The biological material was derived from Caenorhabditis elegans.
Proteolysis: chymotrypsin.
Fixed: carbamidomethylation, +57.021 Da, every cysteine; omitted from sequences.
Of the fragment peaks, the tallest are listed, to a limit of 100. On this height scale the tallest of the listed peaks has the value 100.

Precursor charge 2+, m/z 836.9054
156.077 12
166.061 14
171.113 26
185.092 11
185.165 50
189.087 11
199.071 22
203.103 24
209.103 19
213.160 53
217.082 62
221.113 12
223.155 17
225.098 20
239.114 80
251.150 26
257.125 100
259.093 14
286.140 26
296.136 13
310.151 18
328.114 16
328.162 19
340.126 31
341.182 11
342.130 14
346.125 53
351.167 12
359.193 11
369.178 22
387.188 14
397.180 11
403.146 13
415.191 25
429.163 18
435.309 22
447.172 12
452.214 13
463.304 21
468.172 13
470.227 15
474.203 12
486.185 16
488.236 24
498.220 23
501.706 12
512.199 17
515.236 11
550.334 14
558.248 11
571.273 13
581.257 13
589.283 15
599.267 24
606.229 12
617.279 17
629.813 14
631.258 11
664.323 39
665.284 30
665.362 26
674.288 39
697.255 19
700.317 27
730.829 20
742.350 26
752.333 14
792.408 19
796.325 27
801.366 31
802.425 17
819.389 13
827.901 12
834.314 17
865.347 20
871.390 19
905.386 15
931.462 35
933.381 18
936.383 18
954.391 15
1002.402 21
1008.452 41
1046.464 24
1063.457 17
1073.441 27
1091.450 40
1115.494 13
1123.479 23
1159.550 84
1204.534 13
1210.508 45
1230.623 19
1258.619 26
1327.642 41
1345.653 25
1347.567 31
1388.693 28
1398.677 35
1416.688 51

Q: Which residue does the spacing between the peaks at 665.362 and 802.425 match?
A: The gap amounts to 137.063; the matching residue is histidine (H) at residue mass 137.059.

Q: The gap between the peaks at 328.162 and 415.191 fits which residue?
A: Gap of 87.029 observed, consistent with residue mass 87.032 for serine (S).

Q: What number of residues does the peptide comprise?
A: It has 16 residues.

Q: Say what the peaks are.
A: 257.13 is y(2), 328.16 is y(3), 415.19 is y(4), 742.35 is y(8), 871.39 is y(9), 1008.45 is y(10), 1123.48 is y(11), 1210.51 is y(12), 1347.57 is y(13), 674.29 is y(13)(2+), 730.83 is y(14)(2+), 213.16 is b(2), 463.30 is b(4), 550.33 is b(5), 665.36 is b(6), 802.43 is b(7), 931.46 is b(8), 1159.55 is b(11), 1258.62 is b(12), 629.81 is b(12)(2+), 1345.65 is b(13), 1416.69 is b(14), 239.11 is y(2)-H2O, 310.15 is y(3)-H2O, 397.18 is y(4)-H2O, 665.28 is y(13)-H2O(2+), 571.27 is b(11)-H2O(2+), 1327.64 is b(13)-H2O, 664.32 is b(13)-H2O(2+), 1398.68 is b(14)-H2O, 185.17 is a(2), 435.31 is a(4), 1230.62 is a(12), 1388.69 is a(14), 827.90 is p-H2O(2+), 209.10 is AH internal, 223.16 is IH-CO internal, 225.10 is HS internal, 251.15 is IH internal, 296.14 is SAH internal, 340.13 is HSD internal

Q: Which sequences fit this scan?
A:
  LVIHSDHEGGNVSAHT, probability 0.99

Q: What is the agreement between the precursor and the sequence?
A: Theoretical m/z = 836.9055, thus error = -0.1 ppm.

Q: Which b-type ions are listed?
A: b2, b4, b5, b6, b7, b8, b11, b12, b13 and b14.